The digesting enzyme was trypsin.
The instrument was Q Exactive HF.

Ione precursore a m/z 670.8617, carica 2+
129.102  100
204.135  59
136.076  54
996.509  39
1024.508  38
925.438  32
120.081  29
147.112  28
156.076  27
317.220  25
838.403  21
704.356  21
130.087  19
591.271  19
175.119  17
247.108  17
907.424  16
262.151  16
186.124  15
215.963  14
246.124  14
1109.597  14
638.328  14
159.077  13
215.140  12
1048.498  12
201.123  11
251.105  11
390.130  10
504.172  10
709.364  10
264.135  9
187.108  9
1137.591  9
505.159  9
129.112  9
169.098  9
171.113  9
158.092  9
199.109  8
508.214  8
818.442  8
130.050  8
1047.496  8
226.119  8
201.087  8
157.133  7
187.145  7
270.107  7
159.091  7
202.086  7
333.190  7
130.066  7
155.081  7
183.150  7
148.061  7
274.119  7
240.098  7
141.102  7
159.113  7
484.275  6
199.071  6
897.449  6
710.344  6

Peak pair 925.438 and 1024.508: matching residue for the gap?
Observed 99.070, residue mass 99.068, matched to valine (V).

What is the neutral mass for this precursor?
The expression (m/z − 1.00728) × 2 evaluates to 1339.709 Da.

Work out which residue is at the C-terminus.
Residue: lysine (K).

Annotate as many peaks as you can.
129.102: y1-H2O, 204.135: y2, 996.509: a9, 1024.508: b9, 925.438: b8, 147.112: y1, 317.220: y3, 838.403: b7, 130.087: y1-NH3, 907.424: b8-H2O, 186.124: y2-H2O, 1109.597: a10, 638.328: b5, 709.364: b6, 187.108: y2-NH3, 1137.591: b10, 129.112: imm(R), 508.214: b4-NH3, 240.098: b2, 897.449: a8

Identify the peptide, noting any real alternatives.
(-17.03)-QQRELAESVIGK (0.99)

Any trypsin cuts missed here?
Missed cleavages: 1; C-terminal to R3.

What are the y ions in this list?
y1, y2 and y3.

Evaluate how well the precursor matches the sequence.
The expected m/z is 670.8621, making the error -0.5 ppm.